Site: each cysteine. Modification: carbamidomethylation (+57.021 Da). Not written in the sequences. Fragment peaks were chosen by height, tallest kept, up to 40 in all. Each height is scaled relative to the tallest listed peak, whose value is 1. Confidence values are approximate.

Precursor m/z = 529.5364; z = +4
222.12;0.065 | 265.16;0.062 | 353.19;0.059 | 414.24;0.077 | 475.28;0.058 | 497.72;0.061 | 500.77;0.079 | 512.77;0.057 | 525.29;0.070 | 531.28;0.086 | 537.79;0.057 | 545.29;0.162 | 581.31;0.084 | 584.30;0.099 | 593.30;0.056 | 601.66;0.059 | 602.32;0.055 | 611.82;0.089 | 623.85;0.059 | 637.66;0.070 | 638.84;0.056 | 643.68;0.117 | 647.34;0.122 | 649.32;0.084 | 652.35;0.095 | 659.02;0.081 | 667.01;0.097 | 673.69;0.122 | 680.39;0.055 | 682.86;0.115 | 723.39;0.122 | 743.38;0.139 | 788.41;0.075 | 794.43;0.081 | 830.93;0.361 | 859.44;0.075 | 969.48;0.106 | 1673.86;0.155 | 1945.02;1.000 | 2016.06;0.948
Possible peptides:
- VAQRPQAAAPRPEPTMAAPR | confident, 99%
Modifications: none
Chemical formula: C90H151N31O26S
Explained intensity: 58%
Bond coverage: 11 of 19
Source protein: Methyl-accepting chemotaxis protein (CCNA_01727, A0A0H3C7A0)
Measured neutral mass: 2114.116 Da
Order taken from the database: Q3-R4, P5-Q6, P10-R11, P12-E13, P14-T15, A17-R20
Interpreted peaks:
| m/z | ion |
|---|---|
| 414.24 | y4 |
| 545.29 | y5 |
| 743.38 | y7 |
| 969.48 | y9 |
| 611.82 | y11^2 |
| 647.34 | y12^2 |
| 682.86 | y13^2 |
| 830.93 | y16^2 |
| 1945.02 | y18 |
| 2016.06 | y19 |
| 680.39 | b6 |

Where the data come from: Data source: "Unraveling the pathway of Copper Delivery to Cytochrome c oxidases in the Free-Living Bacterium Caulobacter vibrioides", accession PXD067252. Origin (species): Caulobacter vibrioides NA1000. The sample: strain: NA1000; material: whole cells. Peptides were generated by digestion with trypsin. The mass spectrometer was timsTOF Pro.